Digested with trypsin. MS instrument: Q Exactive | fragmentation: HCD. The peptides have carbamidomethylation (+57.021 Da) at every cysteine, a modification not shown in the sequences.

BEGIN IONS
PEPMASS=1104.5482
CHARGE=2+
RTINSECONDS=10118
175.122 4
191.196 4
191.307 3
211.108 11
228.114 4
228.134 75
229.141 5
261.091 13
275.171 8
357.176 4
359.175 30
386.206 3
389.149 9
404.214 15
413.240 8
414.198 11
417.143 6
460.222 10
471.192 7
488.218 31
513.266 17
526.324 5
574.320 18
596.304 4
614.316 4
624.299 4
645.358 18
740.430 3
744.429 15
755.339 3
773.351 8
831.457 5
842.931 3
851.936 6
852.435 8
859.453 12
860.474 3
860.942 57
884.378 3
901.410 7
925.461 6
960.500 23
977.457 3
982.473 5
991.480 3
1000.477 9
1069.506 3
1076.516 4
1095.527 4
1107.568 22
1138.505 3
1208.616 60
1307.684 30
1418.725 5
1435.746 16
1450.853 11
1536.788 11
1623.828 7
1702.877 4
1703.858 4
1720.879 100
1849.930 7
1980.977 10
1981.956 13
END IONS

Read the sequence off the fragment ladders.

For the precursor at m/z 1104.5482 in charge state 2+, the neutral mass is 2207.082 Da.

y series, read from the C-terminus, starting from water plus a proton (19.018):
y 275.171: +256.153 = perhaps K + Q (order unknown)
y 404.214: +129.043 = E
y 574.320: +170.106 = perhaps A + V, or G + L/I (order unknown)
y 645.358: +71.038 = A
y 744.429: +99.071 = V
y 859.453: +115.024 = D
y 960.500: +101.047 = T
y 1107.568: +147.068 = F
y 1208.616: +101.048 = T
y 1307.684: +99.068 = V
y 1435.746: +128.062 = Q
y 1536.788: +101.042 = T
y 1623.828: +87.040 = S
y 1720.879: +97.051 = P
y 1849.930: +129.051 = E
y 1980.977: +131.047 = M
From the last y ion to the whole peptide (MH+): 227.11 = perhaps L/I + N, or Q + V (order unknown)

Beginning at a proton (1.007), read the b ions from the N-terminus:
b2 228.134: +227.127 = perhaps A + R, or L/I + N, or Q + V (order unknown)
b3 359.175: +131.041 = M
b4 488.218: +129.043 = E
b 773.351: +285.133 = perhaps E + R, or V + W (order unknown)
b 901.410: +128.059 = Q
b 1000.477: +99.067 = V

Putting the steps together: [227.127]MEPSTQVTFTDVA[170.106]E[256.153]. This is not a full sequence.

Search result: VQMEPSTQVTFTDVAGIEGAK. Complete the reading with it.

Gap 227.127 -> VQ (227.127)
Gap 170.106 -> GI (170.106)
Gap 256.153 -> GAK (256.154)
The whole peptide comes to 2207.078 Da, against 2207.082 measured.

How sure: 0.99
Fragment ions: 211.108 (b2-NH3), 228.134 (b2), 261.091 (internal ME), 275.171 (y3), 357.176 (internal GIEG), 359.175 (b3), 386.206 (y4-H2O), 389.149 (internal QME), 404.214 (y4), 414.198 (internal PSTQ), 460.222 (a4), 471.192 (b4-NH3), 488.218 (b4), 513.266 (internal PSTQV), 574.320 (y6), 596.304 (y12-NH3 2+), 614.316 (internal PSTQVT), 645.358 (y7), 744.429 (y8), 755.339 (b7-H2O), 773.351 (b7), 851.936 (y17-H2O 2+), 852.435 (y17-NH3 2+), 859.453 (y9), 860.942 (y17 2+), 884.378 (b8-NH3), 901.410 (b8), 925.461 (y18 2+), 960.500 (y10), 982.473 (b9-H2O), 1000.477 (b9), 1107.568 (y11), 1208.616 (y12), 1307.684 (y13), 1418.725 (y14-NH3), 1435.746 (y14), 1536.788 (y15), 1623.828 (y16), 1702.877 (y17-H2O), 1703.858 (y17-NH3), 1720.879 (y17), 1849.930 (y18), 1980.977 (y19)